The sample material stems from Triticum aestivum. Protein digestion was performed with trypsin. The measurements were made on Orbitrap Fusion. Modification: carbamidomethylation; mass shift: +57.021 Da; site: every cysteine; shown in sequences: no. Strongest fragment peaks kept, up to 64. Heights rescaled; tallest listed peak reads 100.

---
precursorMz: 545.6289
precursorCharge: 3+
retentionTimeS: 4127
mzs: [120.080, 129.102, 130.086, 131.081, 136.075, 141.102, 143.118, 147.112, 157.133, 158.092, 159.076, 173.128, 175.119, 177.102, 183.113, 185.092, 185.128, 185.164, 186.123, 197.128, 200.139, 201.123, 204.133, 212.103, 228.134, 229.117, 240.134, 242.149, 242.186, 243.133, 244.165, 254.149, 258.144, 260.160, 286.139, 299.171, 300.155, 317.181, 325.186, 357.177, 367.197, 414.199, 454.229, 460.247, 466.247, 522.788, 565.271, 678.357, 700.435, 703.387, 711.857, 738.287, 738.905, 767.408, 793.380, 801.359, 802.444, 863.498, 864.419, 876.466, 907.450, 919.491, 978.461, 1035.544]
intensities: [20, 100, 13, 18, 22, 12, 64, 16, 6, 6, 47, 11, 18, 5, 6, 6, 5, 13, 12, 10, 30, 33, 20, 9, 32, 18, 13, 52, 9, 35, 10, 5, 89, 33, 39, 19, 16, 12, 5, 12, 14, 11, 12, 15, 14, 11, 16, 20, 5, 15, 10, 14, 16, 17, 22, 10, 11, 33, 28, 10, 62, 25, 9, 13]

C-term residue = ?
Lysine, symbol K.

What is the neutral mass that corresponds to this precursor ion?
Mass (neutral) 1633.865 Da, computed as (m/z − 1.00728) × 3.

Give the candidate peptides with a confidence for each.
TGAGSLLKPLNSEYGK
Confidence: 0.99

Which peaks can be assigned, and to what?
{"129.102": "y(1)-H2O", "130.086": "y(1)-NH3", "131.081": "a(2)", "136.075": "immonium Y", "147.112": "y(1)", "159.076": "b(2)", "186.123": "y(2)-H2O", "204.133": "y(2)", "212.103": "b(3)-H2O", "240.134": "int GSL-H2O", "258.144": "int GSL", "325.186": "int PLN", "367.197": "y(3)", "454.229": "y(8)(2+)", "703.387": "y(13)(2+)", "738.905": "y(14)(2+)", "907.450": "y(8)", "1035.544": "y(9)"}